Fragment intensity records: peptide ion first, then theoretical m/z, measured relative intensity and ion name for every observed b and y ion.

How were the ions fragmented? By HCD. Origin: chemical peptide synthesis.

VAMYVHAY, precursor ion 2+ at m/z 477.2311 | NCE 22
add_peak(171.11, 589)(b2) add_peak(182.08, 60)(y1) add_peak(253.12, 20)(y2) add_peak(302.15, 70)(b3) add_peak(386.69, 20)(b7^2) add_peak(390.18, 120)(y3)
add_peak(392.18, 230)(y6^2) add_peak(427.70, 30)(y7^2) add_peak(465.22, 30)(b4) add_peak(489.25, 140)(y4) add_peak(652.31, 340)(y5) add_peak(701.34, 20)(b6)
add_peak(772.38, 20)(b7) add_peak(783.35, 999)(y6) add_peak(854.39, 440)(y7)

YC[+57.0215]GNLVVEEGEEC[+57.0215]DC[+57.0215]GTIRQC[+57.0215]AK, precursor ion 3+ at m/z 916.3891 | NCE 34
add_peak(147.11, 256)(y1) add_peak(324.10, 511)(b2) add_peak(378.18, 186)(y3) add_peak(467.25, 139)(y8^2) add_peak(495.17, 302)(b4) add_peak(547.27, 256)(y9^2)
add_peak(608.25, 232)(b5) add_peak(684.79, 163)(y11^2) add_peak(707.32, 116)(b6) add_peak(775.42, 186)(y6) add_peak(842.35, 441)(y14^2) add_peak(906.87, 279)(y15^2)
add_peak(933.49, 418)(y8) add_peak(971.39, 256)(y16^2) add_peak(1020.92, 349)(y17^2) add_peak(1070.46, 395)(y18^2) add_peak(1093.52, 999)(y9) add_peak(1208.55, 395)(y10)
add_peak(1368.58, 441)(y11) add_peak(1497.62, 232)(y12) add_peak(1683.69, 302)(y14)

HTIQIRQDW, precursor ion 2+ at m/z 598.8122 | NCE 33
add_peak(205.10, 50)(y1) add_peak(239.11, 759)(b2) add_peak(320.12, 40)(y2) add_peak(352.20, 50)(b3) add_peak(375.22, 20)(b6^2) add_peak(439.25, 40)(b7^2)
add_peak(448.18, 20)(y3) add_peak(480.26, 60)(b4) add_peak(496.77, 490)(b8^2) add_peak(593.34, 40)(b5) add_peak(604.28, 140)(y4) add_peak(717.37, 170)(y5)
add_peak(749.44, 20)(b6) add_peak(845.43, 450)(y6) add_peak(958.51, 999)(y7) add_peak(992.53, 20)(b8) add_peak(1059.56, 949)(y8)

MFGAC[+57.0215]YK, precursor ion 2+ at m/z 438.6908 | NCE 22
add_peak(279.12, 190)(b2) add_peak(310.18, 20)(y2) add_peak(336.14, 20)(b3) add_peak(373.17, 80)(y6^2) add_peak(470.21, 30)(y3) add_peak(541.24, 30)(y4)
add_peak(598.27, 999)(y5) add_peak(745.33, 619)(y6)

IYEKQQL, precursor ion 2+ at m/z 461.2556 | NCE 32
add_peak(132.10, 360)(y1) add_peak(260.16, 150)(y2) add_peak(277.15, 370)(b2) add_peak(388.22, 350)(y3) add_peak(395.71, 310)(b6^2) add_peak(404.71, 160)(y6^2)
add_peak(406.20, 100)(b3) add_peak(516.31, 759)(y4) add_peak(534.29, 60)(b4) add_peak(645.36, 979)(y5) add_peak(662.35, 200)(b5) add_peak(790.41, 330)(b6)
add_peak(808.42, 999)(y6)

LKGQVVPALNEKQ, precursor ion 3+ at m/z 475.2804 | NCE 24
add_peak(147.08, 60)(y1) add_peak(242.19, 20)(b2) add_peak(259.63, 10)(y4^2) add_peak(263.67, 110)(b5^2) add_peak(275.17, 30)(y2) add_peak(299.21, 380)(b3)
add_peak(313.21, 140)(b6^2) add_peak(316.17, 40)(y5^2) add_peak(361.73, 60)(b7^2) add_peak(397.25, 20)(b8^2) add_peak(400.22, 999)(y7^2) add_peak(404.21, 30)(y3)
add_peak(427.27, 50)(b4) add_peak(449.75, 20)(y8^2) add_peak(453.79, 10)(b9^2) add_peak(518.26, 170)(y4) add_peak(526.33, 749)(b5) add_peak(625.40, 330)(b6)
add_peak(631.34, 130)(y5) add_peak(702.38, 90)(y6) add_peak(793.49, 110)(b8) add_peak(799.43, 929)(y7)

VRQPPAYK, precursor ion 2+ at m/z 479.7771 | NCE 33
add_peak(147.11, 519)(y1) add_peak(241.15, 100)(b4^2) add_peak(256.18, 100)(b2) add_peak(289.67, 80)(b5^2) add_peak(310.18, 330)(y2) add_peak(325.19, 70)(b6^2)
add_peak(381.21, 30)(y3) add_peak(384.24, 330)(b3) add_peak(406.72, 20)(b7^2) add_peak(478.27, 90)(y4) add_peak(481.29, 30)(b4) add_peak(575.32, 130)(y5)
add_peak(578.34, 20)(b5) add_peak(649.38, 999)(b6) add_peak(703.38, 20)(y6) add_peak(812.44, 440)(b7)

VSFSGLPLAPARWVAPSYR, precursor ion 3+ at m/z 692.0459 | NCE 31
add_peak(175.12, 30)(y1) add_peak(187.11, 50)(b2) add_peak(522.27, 10)(y4) add_peak(593.30, 20)(y5) add_peak(601.83, 60)(y10^2) add_peak(637.34, 50)(y11^2)
add_peak(691.88, 70)(b13^2) add_peak(692.37, 200)(y6) add_peak(693.89, 20)(y12^2) add_peak(742.41, 999)(y13^2) add_peak(798.95, 90)(y14^2) add_peak(827.46, 230)(y15^2)
add_peak(870.98, 290)(y16^2) add_peak(944.52, 150)(y17^2) add_peak(988.03, 120)(y18^2)

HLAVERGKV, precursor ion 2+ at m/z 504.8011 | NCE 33
add_peak(251.15, 490)(b2) add_peak(303.20, 10)(y3) add_peak(322.19, 40)(b3) add_peak(421.26, 10)(b4) add_peak(436.27, 10)(y8^2) add_peak(446.26, 40)(b8^2)
add_peak(459.30, 20)(y4) add_peak(588.35, 40)(y5) add_peak(687.41, 120)(y6) add_peak(758.45, 999)(y7) add_peak(871.54, 470)(y8)

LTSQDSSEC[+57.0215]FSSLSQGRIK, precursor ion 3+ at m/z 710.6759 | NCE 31
add_peak(147.11, 357)(y1) add_peak(215.14, 642)(b2) add_peak(260.20, 107)(y2) add_peak(416.30, 71)(y3) add_peak(430.23, 36)(b4) add_peak(473.32, 250)(y4)
add_peak(488.28, 71)(y9^2) add_peak(601.38, 214)(y5) add_peak(641.83, 214)(y11^2) add_peak(688.41, 678)(y6) add_peak(706.35, 143)(y12^2) add_peak(749.87, 285)(y13^2)
add_peak(793.39, 642)(y14^2) add_peak(801.49, 250)(y7) add_peak(848.36, 36)(b8) add_peak(850.90, 892)(y15^2) add_peak(888.53, 250)(y8) add_peak(914.93, 250)(y16^2)
add_peak(958.44, 999)(y17^2) add_peak(975.56, 428)(y9) add_peak(1008.97, 250)(y18^2) add_peak(1122.63, 178)(y10) add_peak(1282.66, 178)(y11) add_peak(1411.70, 71)(y12)

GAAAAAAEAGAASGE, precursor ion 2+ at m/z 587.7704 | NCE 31
add_peak(129.07, 130)(b2) add_peak(148.06, 869)(y1) add_peak(200.10, 490)(b3) add_peak(205.08, 999)(y2) add_peak(271.14, 589)(b4) add_peak(292.11, 599)(y3)
add_peak(342.18, 629)(b5) add_peak(363.15, 200)(y4) add_peak(413.21, 519)(b6) add_peak(434.19, 70)(y5) add_peak(484.25, 250)(b7) add_peak(491.21, 160)(y6)
add_peak(562.25, 270)(y7) add_peak(613.29, 360)(b8) add_peak(684.33, 210)(b9) add_peak(691.29, 100)(y8) add_peak(741.35, 270)(b10) add_peak(762.33, 130)(y9)
add_peak(812.39, 250)(b11) add_peak(833.36, 50)(y10) add_peak(883.43, 90)(b12) add_peak(970.46, 30)(b13) add_peak(1027.48, 30)(b14)

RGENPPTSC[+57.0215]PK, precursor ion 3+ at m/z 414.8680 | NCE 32
add_peak(147.11, 30)(y1) add_peak(214.13, 30)(b2) add_peak(244.17, 210)(y2) add_peak(343.17, 200)(b3) add_peak(345.17, 60)(y6^2) add_peak(393.69, 80)(y7^2)
add_peak(404.20, 80)(y3) add_peak(457.22, 999)(b4) add_peak(491.23, 80)(y4) add_peak(592.28, 160)(y5) add_peak(689.33, 380)(y6) add_peak(786.38, 10)(y7)

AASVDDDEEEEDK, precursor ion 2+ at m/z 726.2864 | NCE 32
add_peak(143.08, 260)(b2) add_peak(147.11, 40)(y1) add_peak(230.11, 260)(b3) add_peak(262.14, 110)(y2) add_peak(391.18, 60)(y3) add_peak(444.21, 20)(b5)
add_peak(520.22, 120)(y4) add_peak(611.73, 20)(y10^2) add_peak(649.27, 90)(y5) add_peak(778.31, 110)(y6) add_peak(893.34, 150)(y7) add_peak(1008.36, 230)(y8)
add_peak(1123.39, 999)(y9) add_peak(1222.46, 170)(y10) add_peak(1309.49, 220)(y11)